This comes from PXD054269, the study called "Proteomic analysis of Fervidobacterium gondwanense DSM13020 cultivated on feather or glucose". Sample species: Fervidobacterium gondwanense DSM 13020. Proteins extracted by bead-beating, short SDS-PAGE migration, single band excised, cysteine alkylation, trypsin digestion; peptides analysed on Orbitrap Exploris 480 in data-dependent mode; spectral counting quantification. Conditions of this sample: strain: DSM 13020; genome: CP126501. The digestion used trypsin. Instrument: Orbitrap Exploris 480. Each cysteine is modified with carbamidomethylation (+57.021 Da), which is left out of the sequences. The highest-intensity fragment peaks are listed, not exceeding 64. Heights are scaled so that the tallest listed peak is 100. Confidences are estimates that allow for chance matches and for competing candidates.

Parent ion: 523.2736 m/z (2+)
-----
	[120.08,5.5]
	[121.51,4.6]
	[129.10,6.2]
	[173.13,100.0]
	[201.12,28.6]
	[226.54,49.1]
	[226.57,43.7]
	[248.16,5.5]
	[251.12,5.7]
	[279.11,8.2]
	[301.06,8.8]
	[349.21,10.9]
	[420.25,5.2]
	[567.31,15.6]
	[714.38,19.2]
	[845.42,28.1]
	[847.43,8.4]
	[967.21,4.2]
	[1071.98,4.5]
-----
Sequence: SIMFFATTK [99%]
Chemical formula: C49H76N10O13S; Monoisotopic mass: 1044.5314 Da; Mass error: +1.2 ppm; Cleavages seen: 6 of 8; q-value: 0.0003; Species: Fervidobacterium gondwanense; Residues the ladder does not order: S1-I2, T8-K9
Fragment annotation: a2 at 173.13, b2 at 201.12, y7 at 845.42, y6 at 714.38, y5 at 567.31, y3 at 349.21, internal MF at 279.11, y1-H2O at 129.10, internal MF-CO at 251.12, imm(F) at 120.08, y2 at 248.16, y4 at 420.25